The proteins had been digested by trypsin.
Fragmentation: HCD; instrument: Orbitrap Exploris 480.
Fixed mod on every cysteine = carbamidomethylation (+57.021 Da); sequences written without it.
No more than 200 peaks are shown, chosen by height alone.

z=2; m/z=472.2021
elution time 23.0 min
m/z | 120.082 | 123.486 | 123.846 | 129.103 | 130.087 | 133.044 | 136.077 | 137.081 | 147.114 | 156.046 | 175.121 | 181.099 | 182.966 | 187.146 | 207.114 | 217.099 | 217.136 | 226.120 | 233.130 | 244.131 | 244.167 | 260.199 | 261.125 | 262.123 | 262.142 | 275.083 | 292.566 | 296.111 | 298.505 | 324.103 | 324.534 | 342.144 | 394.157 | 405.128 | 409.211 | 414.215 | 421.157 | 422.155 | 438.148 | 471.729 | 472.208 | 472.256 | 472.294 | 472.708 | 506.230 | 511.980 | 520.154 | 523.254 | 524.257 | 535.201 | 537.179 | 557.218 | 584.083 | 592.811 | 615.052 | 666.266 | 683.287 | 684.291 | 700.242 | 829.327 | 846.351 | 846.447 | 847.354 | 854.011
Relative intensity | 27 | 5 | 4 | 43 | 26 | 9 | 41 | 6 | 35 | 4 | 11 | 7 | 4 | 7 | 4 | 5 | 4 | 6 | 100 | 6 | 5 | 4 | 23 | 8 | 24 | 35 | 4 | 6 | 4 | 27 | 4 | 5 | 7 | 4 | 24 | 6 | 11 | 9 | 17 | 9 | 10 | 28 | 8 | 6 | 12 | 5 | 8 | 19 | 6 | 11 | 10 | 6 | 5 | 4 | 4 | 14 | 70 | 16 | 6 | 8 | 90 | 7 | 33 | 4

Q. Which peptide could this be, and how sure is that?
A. PYCNFDK
Confidence: confident

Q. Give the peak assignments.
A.
* 120.082 = Imm-F
* 129.103 = y1-H2O
* 130.087 = y1-NH3
* 133.044 = Imm-C(cam)
* 136.077 = Imm-Y
* 137.081 = Imm-Y+i
* 147.114 = y1
* 233.130 = a2
* 244.131 = y2-H2O
* 261.125 = b2
* 262.123 = internal NF
* 262.142 = y2
* 275.083 = internal CN
* 296.111 = internal YC-CO
* 324.103 = internal YC
* 342.144 = y5^2
* 409.211 = y3
* 421.157 = b3
* 422.155 = internal CNF
* 438.148 = internal YCN
* 472.208 = precursor^2
* 472.708 = precursor^2+i
* 506.230 = y4-NH3
* 523.254 = y4
* 524.257 = y4+i
* 535.201 = b4
* 537.179 = internal CNFD
* 666.266 = y5-NH3
* 683.287 = y5
* 684.291 = y5+i
* 829.327 = y6-NH3
* 846.351 = y6
* 847.354 = y6+i

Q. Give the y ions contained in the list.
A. y1, y2, y3, y4, y5 and y6.